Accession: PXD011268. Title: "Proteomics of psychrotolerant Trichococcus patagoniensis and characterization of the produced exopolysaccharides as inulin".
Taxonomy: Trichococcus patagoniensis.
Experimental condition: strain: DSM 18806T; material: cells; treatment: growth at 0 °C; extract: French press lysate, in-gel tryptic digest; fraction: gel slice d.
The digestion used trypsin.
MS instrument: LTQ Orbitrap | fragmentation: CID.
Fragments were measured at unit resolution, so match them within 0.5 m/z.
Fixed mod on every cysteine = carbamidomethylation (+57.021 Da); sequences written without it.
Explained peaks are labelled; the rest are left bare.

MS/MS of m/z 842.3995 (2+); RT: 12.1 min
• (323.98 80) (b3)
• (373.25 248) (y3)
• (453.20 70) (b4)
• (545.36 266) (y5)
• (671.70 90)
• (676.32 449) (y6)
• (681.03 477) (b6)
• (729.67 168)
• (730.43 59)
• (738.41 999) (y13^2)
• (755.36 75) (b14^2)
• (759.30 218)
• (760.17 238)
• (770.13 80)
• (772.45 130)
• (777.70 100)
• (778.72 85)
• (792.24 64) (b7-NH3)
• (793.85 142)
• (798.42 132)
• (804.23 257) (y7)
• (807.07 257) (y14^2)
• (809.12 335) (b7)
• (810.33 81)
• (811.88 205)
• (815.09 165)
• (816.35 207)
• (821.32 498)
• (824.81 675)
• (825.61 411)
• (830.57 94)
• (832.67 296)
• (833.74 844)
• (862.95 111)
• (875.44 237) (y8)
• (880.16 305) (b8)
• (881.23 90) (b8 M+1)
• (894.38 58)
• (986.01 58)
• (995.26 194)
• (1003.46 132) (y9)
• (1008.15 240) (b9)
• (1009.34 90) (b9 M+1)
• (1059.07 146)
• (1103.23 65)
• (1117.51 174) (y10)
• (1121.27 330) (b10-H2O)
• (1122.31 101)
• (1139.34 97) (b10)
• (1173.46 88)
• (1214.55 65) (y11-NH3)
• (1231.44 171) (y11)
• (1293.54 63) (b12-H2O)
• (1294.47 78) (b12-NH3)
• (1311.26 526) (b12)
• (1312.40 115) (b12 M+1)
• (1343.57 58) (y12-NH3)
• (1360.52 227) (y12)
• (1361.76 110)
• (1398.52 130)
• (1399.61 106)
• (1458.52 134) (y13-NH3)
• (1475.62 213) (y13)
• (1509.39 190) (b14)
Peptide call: AHDENNQAKMGDVVR (prob. 99%)
Modifications: none
Elemental formula: C67H110N24O25S
Theoretical neutral mass: 1682.7795 Da
Share of listed intensity explained: 54%
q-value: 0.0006
Protein match: Small ribosomal subunit protein uS17 (rpsQ, A0A2T5IP95)
Position in protein: 49-63
Species: Trichococcus patagoniensis
Precursor neutral mass: 1682.784 Da
Residues the ladder does not order: G11-D12